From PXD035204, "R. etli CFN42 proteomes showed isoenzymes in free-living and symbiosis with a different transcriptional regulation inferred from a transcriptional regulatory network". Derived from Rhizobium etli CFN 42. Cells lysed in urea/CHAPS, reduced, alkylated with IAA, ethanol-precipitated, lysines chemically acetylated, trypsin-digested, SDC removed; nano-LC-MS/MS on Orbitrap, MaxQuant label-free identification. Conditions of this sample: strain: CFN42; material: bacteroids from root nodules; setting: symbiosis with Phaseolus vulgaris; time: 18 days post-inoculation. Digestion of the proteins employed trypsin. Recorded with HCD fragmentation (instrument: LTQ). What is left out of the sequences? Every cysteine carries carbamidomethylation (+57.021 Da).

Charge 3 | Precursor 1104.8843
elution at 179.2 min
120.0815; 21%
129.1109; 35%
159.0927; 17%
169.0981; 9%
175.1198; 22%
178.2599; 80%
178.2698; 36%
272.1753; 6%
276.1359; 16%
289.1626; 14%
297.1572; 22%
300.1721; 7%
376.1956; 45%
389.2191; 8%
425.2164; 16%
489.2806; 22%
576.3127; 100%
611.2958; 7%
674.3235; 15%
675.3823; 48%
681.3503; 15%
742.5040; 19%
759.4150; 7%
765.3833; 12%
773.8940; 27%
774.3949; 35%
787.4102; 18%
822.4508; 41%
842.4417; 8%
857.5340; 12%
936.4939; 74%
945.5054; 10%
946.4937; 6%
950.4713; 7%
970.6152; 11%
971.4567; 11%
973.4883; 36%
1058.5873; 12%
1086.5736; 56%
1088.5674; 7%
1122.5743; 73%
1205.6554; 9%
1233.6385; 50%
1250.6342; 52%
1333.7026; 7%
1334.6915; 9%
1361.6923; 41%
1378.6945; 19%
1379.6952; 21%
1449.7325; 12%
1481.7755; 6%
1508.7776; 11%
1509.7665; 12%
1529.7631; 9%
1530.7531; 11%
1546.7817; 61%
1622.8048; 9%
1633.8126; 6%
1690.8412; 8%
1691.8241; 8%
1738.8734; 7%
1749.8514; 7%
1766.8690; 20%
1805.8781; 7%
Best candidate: GTSTGNRIWLFQFNGSPAQQWNFVSLSNR [firm]
PTMs: none
Elemental formula: C149H218N44O43
Monoisotopic mass: 3311.6224 Da
Intensity explained: 79%
Source protein: Hypothetical conserved protein (RHE_PA00136, Q2K2M2)
Organism: Rhizobium etli
Explained peaks:
mz,ion
175.1198,y1 +R
289.1626,y2 +N
376.1956,y3 +S
489.2806,y4 +L
576.3127,y5 +S
675.3823,y6 +V
822.4508,y7 +F
936.4939,y8 +N
1122.5743,y9 +W
1250.6342,y10 +Q
1378.6945,y11 +Q
1449.7325,y12 +A
1546.7817,y13 +P
773.8940,y13++
1633.8126,y14 +S
1690.8412,y15 +G
674.3235,b7
787.4102,b8 +I
973.4883,b9 +W
1086.5736,b10 +L
1233.6385,b11 +F
1361.6923,b12 +Q
681.3503,b12++
1508.7776,b13 +F
1622.8048,b14 +N
1766.8690,b16 +GS
1529.7631,y13-NH3
765.3833,y13-NH3++
1749.8514,b16-NH3
759.4150,a8
1205.6554,a11
1333.7026,a12
1738.8734,a16
169.0981,int(PA)
272.1753,int(IW-CO)
276.1359,int(FQ)
297.1572,int(PAQ)
300.1721,int(IW)
389.2191,int(LFQ)
425.2164,int(PAQQ)
611.2958,int(PAQQW)
120.0815,F immonium
159.0927,W immonium
774.3949,y13++ iso1
1379.6952,y11 iso1